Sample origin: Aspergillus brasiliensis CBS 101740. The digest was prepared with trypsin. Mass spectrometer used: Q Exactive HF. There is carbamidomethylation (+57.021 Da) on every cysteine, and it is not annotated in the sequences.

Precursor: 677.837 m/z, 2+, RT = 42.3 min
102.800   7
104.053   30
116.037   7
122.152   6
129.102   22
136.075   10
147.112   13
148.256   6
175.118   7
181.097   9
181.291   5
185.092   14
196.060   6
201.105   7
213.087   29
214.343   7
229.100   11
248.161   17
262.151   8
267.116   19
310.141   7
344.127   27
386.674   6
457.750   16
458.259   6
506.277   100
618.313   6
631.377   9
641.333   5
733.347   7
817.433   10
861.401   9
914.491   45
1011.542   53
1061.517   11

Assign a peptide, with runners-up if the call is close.
MPDPPGEVGNLTK, 0.99

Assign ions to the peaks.
imm. M = 104.053 | y1-H2O = 129.102 | y1 = 147.112 | int. PD-CO = 185.092 | a2 = 201.105 | int. PD = 213.087 | b2 = 229.100 | y2 = 248.161 | int. PDP = 310.141 | b3 = 344.127 | y9²⁺ = 457.750 | y4-NH3 = 458.259 | y10²⁺ = 506.277 | y6 = 631.377 | y8 = 817.433 | y9 = 914.491 | y10 = 1011.542

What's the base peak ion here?
The peak at m/z 506.277 comes from y10²⁺, that is, the last 10 residues (PPGEVGNLTK), charge 2+.

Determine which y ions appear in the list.
y1, y2, y6, y8, y9 and y10.